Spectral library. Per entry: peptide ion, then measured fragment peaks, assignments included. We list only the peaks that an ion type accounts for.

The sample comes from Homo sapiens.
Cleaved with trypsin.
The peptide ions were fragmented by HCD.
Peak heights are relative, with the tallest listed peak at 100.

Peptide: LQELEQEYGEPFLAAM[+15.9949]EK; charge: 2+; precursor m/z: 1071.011
225.123 | 14 = b2-17;
240.098 | 6 = internal QE-18;
242.150 | 51 = b2;
243.135 | 13 = internal EL;
258.109 | 9 = internal QE;
354.167 | 13 = b3-17;
371.194 | 90 = b3;
423.191 | 28 = y3;
484.280 | 13 = b4;
494.228 | 43 = y4;
500.236 | 30 = internal QELE;
565.265 | 44 = y5;
613.325 | 26 = b5;
825.413 | 8 = y7;
858.476 | 40 = y8-64;
922.471 | 100 = y8;
1044.544 | 15 = y10-64;
1271.601 | 44 = y11;
1400.644 | 36 = y12
Assignment confidence: firm

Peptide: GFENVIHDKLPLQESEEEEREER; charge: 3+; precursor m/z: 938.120
110.072 | 24 = immonium H;
120.081 | 20 = immonium F;
175.119 | 41 = y1;
177.103 | 23 = a2;
205.097 | 10 = b2;
223.155 | 15 = internal IH-28;
226.082 | 5 = internal EN-18;
242.150 | 5 = internal LQ;
244.093 | 13 = internal EN;
251.151 | 22 = internal IH;
295.156 | 6 = y4^2+;
304.163 | 35 = y2;
448.181 | 15 = b4;
519.254 | 15 = a5;
530.226 | 16 = b5-17;
547.248 | 22 = b5;
596.763 | 9 = y9^2+;
660.332 | 6 = b6;
718.337 | 17 = y5;
797.390 | 11 = b7;
821.376 | 5 = y13-18^2+;
827.068 | 15 = y20^3+;
827.409 | 27 = y20^3+ isotope;
830.381 | 56 = y13^2+;
886.916 | 21 = y14^2+;
912.416 | 14 = b8;
932.116 | 11 = precursor-18^3+;
932.456 | 21 = precursor-17^3+;
950.969 | 54 = y15^2+;
951.471 | 69 = y15^2+ isotope;
1008.485 | 53 = y16^2+;
1068.494 | 12 = y17-17^2+;
1077.013 | 100 = y17^2+;
1088.454 | 6 = y8-17;
1133.557 | 50 = y18^2+
Assignment confidence: firm

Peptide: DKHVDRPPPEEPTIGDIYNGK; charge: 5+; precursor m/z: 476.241
129.102 | 7 = y1-18;
136.075 | 11 = immonium Y;
171.112 | 10 = internal IG;
173.055 | 4 = internal GD;
181.096 | 7 = internal PT-18;
199.107 | 4 = internal PT;
204.134 | 12 = y2;
226.118 | 5 = b2-18;
244.128 | 4 = b2;
286.139 | 9 = internal IGD;
297.664 | 5 = y5^2+;
301.149 | 8 = y3-17;
318.176 | 20 = y3;
363.176 | 6 = b3-18;
381.187 | 3 = b3;
391.198 | 7 = b10^3+;
434.212 | 14 = b11^3+;
464.212 | 7 = y4-17;
464.734 | 5 = b8-17^2+;
466.563 | 5 = b12^3+;
473.247 | 6 = b8^2+;
480.255 | 5 = b4;
481.239 | 60 = y4;
500.247 | 9 = b13^3+;
550.248 | 3 = internal PPPEE;
577.298 | 3 = y5-17;
586.294 | 29 = b10^2+;
594.322 | 23 = y5;
641.809 | 7 = b11-18^2+;
642.309 | 8 = b11-18^2+ isotope;
650.815 | 100 = b11^2+;
699.341 | 6 = b12^2+;
709.348 | 15 = y6;
740.859 | 29 = b13-18^2+;
748.356 | 5 = y7-18;
749.349 | 5 = y7-17;
749.865 | 23 = b13^2+;
751.378 | 10 = b6;
766.369 | 49 = y7;
879.454 | 4 = y8
Assignment confidence: firm

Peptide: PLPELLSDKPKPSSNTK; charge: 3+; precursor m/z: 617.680
129.102 | 11 = y1-18;
183.149 | 47 = a2;
211.144 | 19 = b2;
340.187 | 13 = internal LPE;
493.785 | 7 = y9^2+;
547.632 | 38 = y15^3+;
547.967 | 49 = y15^3+ isotope;
633.320 | 15 = y6;
651.351 | 7 = y12^2+;
655.329 | 6 = internal PELLSD;
707.898 | 21 = y13^2+;
772.420 | 12 = y14^2+;
811.939 | 5 = y15-18^2+;
812.432 | 11 = y15-17^2+;
820.944 | 100 = y15^2+;
858.470 | 19 = y8;
877.485 | 5 = y16^2+;
986.553 | 6 = y9;
1101.598 | 4 = y10;
1188.617 | 10 = y11
Assignment confidence: firm

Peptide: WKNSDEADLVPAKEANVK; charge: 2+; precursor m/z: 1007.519
129.103 | 23 = y1-18;
147.113 | 6 = y1;
159.092 | 12 = immonium W;
297.193 | 5 = internal PAK;
298.157 | 21 = b2-17;
315.183 | 9 = b2;
360.226 | 7 = y3;
429.226 | 7 = b3;
431.265 | 11 = y4;
560.304 | 8 = y5;
611.317 | 5 = internal PAKEAN;
631.286 | 8 = b5;
688.405 | 3 = y6;
760.326 | 6 = b6;
839.471 | 9 = y8-17;
850.424 | 10 = y16^2+;
856.491 | 100 = y8;
914.473 | 7 = y17^2+;
934.465 | 6 = b17^2+;
946.392 | 8 = b8;
955.564 | 16 = y9;
998.515 | 10 = precursor-18^2+;
999.002 | 18 = precursor-17^2+;
1068.644 | 12 = y10;
1141.524 | 6 = b10-17;
1158.547 | 34 = b10;
1183.673 | 9 = y11;
1254.716 | 10 = y12;
1383.747 | 8 = y13;
1498.763 | 3 = y14;
1585.792 | 5 = y15;
1699.839 | 9 = y16
Assignment confidence: firm